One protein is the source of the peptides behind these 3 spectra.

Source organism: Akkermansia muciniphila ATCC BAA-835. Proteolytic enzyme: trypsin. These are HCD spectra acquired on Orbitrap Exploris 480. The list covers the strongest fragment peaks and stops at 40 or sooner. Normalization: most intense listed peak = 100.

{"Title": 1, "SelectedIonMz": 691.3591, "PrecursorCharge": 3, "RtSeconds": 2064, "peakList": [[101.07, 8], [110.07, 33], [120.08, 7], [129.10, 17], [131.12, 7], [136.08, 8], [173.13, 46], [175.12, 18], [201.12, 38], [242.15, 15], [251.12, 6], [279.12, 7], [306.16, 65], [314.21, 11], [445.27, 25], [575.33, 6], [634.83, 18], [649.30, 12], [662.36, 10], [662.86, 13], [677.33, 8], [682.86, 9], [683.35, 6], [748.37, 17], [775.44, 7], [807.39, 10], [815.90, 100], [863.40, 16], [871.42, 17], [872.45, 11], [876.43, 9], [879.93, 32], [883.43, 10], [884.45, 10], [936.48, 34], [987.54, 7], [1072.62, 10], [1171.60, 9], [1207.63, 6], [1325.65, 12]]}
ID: SLLQPTRLYHDVVEDMR (secure)
Annotation:
101.07,imm Q
110.07,imm H
136.08,imm Y
173.13,a2
175.12,y1
201.12,b2
242.15,int LQ
306.16,y2
314.21,b3
649.30,y5
662.86,b11++
748.37,y6
807.39,y13-NH3++
815.90,y13++
863.40,y7
871.42,y14-NH3++
879.93,y14++
936.48,y15++
1072.62,b9

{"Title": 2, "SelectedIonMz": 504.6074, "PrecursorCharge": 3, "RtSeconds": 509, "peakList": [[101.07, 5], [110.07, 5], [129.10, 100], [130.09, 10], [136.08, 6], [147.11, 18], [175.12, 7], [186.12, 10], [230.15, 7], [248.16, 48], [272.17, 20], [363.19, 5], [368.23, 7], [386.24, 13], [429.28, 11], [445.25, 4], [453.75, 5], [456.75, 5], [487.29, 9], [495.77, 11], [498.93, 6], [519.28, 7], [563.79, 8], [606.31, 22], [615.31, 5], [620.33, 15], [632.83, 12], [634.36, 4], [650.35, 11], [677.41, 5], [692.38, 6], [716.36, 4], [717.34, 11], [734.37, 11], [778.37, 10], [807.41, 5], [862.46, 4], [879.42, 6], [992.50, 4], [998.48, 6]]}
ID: SGKLTYKQSGVDTK (secure)
Annotation:
101.07,imm Q
129.10,y1-H2O
130.09,y1-NH3
136.08,imm Y
147.11,y1
186.12,int GK
230.15,y2-H2O
248.16,y2
363.19,y3
368.23,b4-H2O
386.24,b4
453.75,b8++
487.29,b5
498.93,p-NH3+++
519.28,y5
563.79,y10++
606.31,y6
620.33,y11++
632.83,b12++
650.35,b6
716.36,y7-H2O
717.34,y7-NH3
734.37,y7
862.46,y8

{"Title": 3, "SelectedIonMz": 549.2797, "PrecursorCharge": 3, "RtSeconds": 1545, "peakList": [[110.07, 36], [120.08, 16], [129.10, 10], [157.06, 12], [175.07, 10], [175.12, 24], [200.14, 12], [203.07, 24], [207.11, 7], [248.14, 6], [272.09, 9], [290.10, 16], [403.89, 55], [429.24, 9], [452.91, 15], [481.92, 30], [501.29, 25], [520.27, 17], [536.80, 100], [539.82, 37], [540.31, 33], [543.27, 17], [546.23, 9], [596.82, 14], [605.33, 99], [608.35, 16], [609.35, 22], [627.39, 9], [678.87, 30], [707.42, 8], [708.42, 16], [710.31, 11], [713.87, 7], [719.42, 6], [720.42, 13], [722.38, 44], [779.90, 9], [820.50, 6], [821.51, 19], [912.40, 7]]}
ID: SDSFHANGWSLIRR (secure)
Annotation:
110.07,imm H
120.08,imm F
175.07,a2
175.12,y1
203.07,b2
272.09,b3-H2O
290.10,b3
452.91,y11+++
481.92,y12+++
501.29,y8++
520.27,y13+++
536.80,y9++
543.27,p-H2O+++
596.82,y10-NH3++
605.33,y10++
627.39,y5-NH3
678.87,y11++
713.87,y12-NH3++
722.38,y12++
779.90,y13++

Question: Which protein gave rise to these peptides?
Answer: Phosphoribosylformylglycinamidine cyclo-ligase (Amuc_0457, B2UNI3).

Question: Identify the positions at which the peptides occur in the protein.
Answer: SGKLTYKQSGVDTK (2-15), SDSFHANGWSLIRR (186-199), SLLQPTRLYHDVVEDMR (215-231).

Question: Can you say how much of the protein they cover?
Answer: Coverage by residue: 45 of 333 (14%).